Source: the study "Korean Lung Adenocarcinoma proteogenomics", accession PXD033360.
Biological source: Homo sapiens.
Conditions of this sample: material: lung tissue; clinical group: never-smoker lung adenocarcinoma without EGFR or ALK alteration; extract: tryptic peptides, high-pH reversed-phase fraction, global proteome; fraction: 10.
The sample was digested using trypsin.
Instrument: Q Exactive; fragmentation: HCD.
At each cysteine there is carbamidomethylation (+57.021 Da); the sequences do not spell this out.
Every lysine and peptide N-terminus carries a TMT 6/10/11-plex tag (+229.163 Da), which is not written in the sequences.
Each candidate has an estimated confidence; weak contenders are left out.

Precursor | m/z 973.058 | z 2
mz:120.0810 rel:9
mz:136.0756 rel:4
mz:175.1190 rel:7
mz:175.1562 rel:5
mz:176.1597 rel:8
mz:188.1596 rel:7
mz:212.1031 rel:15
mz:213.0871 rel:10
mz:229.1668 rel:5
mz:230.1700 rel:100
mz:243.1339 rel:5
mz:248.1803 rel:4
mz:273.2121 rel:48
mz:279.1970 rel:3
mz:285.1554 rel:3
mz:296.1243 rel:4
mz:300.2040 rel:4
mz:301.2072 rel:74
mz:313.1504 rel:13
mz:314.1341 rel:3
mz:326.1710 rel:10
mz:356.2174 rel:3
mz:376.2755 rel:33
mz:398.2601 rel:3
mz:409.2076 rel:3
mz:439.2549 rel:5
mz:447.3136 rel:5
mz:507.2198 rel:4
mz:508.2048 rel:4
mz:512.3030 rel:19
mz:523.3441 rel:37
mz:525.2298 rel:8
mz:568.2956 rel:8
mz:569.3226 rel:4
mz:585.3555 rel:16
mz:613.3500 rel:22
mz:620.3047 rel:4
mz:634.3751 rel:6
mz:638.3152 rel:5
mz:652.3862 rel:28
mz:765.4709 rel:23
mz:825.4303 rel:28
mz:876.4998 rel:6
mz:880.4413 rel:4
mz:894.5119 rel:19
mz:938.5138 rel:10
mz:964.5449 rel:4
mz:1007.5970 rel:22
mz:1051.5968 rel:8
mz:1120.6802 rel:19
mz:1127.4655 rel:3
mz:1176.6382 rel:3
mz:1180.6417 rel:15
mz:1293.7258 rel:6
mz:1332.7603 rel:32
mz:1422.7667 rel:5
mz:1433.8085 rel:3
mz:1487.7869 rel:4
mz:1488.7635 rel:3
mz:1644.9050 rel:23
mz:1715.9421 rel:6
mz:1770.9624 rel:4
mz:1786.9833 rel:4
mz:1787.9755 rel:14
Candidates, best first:
1) APNTPDILEIEFK (confident, 99%)
Elemental formula: C84[13C]8H147N17[15N]2O26; Monoisotopic mass: 1944.0974 Da; Protein match: Argininosuccinate synthase (ASS1, P00966); Protein positions: 216-228; Taxon: Homo sapiens; Precursor neutral mass: 1944.101 Da; Stretches of unproven order: P5-D6
Assigned peaks:
- 230.1700: intact tag
- 301.2072: b1
- 273.2121: a1
- 523.3441: y2
- 376.2755: y1
- 1332.7603: y9
- 652.3862: y3
- 825.4303: b6
- 765.4709: y4
- 1644.9050: y12
- 1007.5970: y6
- 613.3500: b4
- 512.3030: b3
- 1120.6802: y7
- 894.5119: y5
- 585.3555: a4
- 1180.6417: b9
- 212.1031: internal-PN
- 313.1504: internal-PNT
- 213.0871: internal-PD
- 938.5138: b7
- 326.1710: internal-PDI
- 120.0810: immonium F
- 568.2956: internal-PDILE
- 1051.5968: b8
- 525.2298: internal-PNTPD
- 634.3751: y3-H2O
- 1293.7258: b10
- 876.4998: y5-H2O
- 638.3152: internal-PNTPDI
- 1422.7667: b11
- 243.1339: internal-LE
- 439.2549: internal-PDIL
- 964.5449: precursor-NH3 2+
- 296.1243: internal-TPD-H2O
- 1433.8085: y10
- 398.2601: b2
- 314.1341: internal-TPD
- 356.2174: internal-ILE